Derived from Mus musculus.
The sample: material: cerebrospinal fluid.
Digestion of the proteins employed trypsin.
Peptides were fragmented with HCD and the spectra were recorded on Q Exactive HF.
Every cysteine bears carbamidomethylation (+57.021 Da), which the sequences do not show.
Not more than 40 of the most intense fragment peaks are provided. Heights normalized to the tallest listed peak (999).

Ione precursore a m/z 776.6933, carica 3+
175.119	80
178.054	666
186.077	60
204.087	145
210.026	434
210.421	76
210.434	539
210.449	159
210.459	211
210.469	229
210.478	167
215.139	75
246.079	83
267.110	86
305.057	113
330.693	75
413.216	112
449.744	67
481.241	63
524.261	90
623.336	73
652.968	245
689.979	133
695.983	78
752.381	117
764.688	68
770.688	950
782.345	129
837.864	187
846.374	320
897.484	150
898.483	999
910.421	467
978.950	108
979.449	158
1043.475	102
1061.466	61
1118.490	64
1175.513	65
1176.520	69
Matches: {"ELEHKQEEEEEEEERLSR": "good, 90%"}
Modifications: none
Chemical formula: C94H150N28O41
Monoisotopic mass: 2327.0513 Da
Backbone bonds with an ion: 8 of 17
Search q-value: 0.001
Protein: Chromogranin-A (Chga, P26339)
Measured neutral mass: 2327.058 Da
Peak assignments:
175.12 → y1
330.69 → y5^2+
524.26 → y8^2+
782.35 → y12^2+
846.37 → y13^2+
910.42 → y14^2+
978.95 → y15^2+
652.97 → y15^3+
1043.48 → y16^2+
695.98 → y16^3+
837.86 → y13-NH3^2+
215.14 → a2
770.69 → prec-H2O^3+
979.45 → y15^2+ iso1